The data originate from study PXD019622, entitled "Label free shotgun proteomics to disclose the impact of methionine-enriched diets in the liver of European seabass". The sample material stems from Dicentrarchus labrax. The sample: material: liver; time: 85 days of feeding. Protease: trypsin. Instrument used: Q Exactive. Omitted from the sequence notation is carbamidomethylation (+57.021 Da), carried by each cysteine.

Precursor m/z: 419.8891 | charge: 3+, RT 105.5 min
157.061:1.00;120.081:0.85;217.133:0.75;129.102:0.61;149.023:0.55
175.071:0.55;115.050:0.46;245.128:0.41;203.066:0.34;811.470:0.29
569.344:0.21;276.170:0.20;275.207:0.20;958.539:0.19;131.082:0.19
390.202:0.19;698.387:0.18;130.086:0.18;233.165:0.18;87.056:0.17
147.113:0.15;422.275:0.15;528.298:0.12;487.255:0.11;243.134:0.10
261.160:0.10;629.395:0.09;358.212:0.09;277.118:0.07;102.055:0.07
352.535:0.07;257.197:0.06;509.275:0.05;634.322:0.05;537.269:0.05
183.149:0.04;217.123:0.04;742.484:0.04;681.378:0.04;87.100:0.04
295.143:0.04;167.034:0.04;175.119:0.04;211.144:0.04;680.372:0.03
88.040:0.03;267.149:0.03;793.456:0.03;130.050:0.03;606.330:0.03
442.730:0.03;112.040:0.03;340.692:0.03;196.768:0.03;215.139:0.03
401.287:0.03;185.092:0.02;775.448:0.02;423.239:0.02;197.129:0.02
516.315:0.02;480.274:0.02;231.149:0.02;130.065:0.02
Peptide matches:
1) SDPFLEFFKK, near certain, 99%
Modified residues: none
Error: +1.1 ppm
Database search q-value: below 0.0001
From protein: Cpne1 protein (CPNE1, E6ZGF6)
Position in protein: 30-39
Precursor neutral mass: 1256.645 Da
Fragment matches: 147.113 = y1 | 275.207 = y2 | 422.275 = y3 | 569.344 = y4 | 698.387 = y5 | 811.470 = y6 | 958.539 = y7 | 528.298 = y8^2 | 352.535 = y8^3 | 203.066 = b2 | 129.102 = y1-H2O | 130.086 = y1-NH3 | 257.197 = y2-H2O | 680.372 = y5-H2O | 340.692 = y5-H2O^2 | 793.456 = y6-H2O | 175.071 = a2 | 358.212 = int(PFL) | 390.202 = int(FLE) | 423.239 = int(FFK) | 487.255 = int(PFLE) | 537.269 = int(FLEF) | 634.322 = int(PFLEF) | 88.040 = immonium D | 102.055 = immonium E | 120.081 = immonium F